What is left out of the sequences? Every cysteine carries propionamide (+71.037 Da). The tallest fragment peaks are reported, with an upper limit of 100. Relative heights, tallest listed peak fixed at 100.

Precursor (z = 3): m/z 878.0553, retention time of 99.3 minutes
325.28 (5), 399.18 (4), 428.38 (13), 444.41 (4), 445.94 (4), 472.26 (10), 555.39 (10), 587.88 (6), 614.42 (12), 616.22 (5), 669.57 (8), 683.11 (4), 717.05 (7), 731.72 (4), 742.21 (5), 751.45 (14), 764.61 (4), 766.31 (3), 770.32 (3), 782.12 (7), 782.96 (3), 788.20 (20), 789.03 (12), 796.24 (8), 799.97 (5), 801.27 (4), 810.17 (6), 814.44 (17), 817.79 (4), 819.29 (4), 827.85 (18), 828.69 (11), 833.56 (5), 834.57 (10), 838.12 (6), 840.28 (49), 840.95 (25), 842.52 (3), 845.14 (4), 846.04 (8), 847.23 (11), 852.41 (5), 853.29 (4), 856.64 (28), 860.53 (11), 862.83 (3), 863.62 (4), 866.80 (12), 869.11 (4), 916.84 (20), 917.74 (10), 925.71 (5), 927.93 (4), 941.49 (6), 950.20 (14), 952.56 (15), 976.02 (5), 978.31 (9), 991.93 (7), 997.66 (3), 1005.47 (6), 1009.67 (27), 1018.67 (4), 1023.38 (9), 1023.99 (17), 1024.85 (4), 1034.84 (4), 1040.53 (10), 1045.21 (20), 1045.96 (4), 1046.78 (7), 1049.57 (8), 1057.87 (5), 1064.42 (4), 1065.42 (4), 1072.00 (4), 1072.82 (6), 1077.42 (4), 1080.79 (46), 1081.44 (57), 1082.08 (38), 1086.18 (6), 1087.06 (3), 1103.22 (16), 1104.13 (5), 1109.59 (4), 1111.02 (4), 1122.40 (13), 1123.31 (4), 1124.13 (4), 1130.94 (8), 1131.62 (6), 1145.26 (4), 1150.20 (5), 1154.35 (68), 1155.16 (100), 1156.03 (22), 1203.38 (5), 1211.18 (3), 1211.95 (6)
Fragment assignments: 325.28 = b4; 428.38 = y4; 472.26 = b5; 555.39 = y11^2; 614.42 = y6; 751.45 = y7; 827.85 = y16^2; 840.28 = y23^3; 856.64 = b16^2; 950.20 = y18^2; 978.31 = b9; 1023.38 = y19^2; 1081.44 = y20^2; 1103.22 = b21^2; 1109.59 = y11; 1154.35 = y21^2; 1211.18 = y22^2
Rank 1: GGPIFDM[Oxidation]EDGDMEIGMGIHGEPGVR (near certain)
Mods: oxidation on M7 | Precursor error: +1.4 ppm | Share of listed intensity explained: 31% | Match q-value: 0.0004 | Protein match: Dihydroxyacetone kinase subunit DhaK (CPZ25_014550, A0A4P9CD33) | Location: 204-228 | Measured neutral mass: 2631.144 Da | Order not fixed by the main ion series: E8-D9, G10-I14, G15-M16, G17-I18, G20-E21, P22-R25

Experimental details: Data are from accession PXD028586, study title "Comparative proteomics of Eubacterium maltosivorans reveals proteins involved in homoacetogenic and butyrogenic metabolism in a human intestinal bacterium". Sample organism: Eubacterium maltosivorans. Recorded for this sample: material: cells; time: late exponential phase. The sample was digested using trypsin. MS2 spectra: CID, acquired on LTQ Orbitrap. MS2 resolution: low (0.5 m/z tolerance).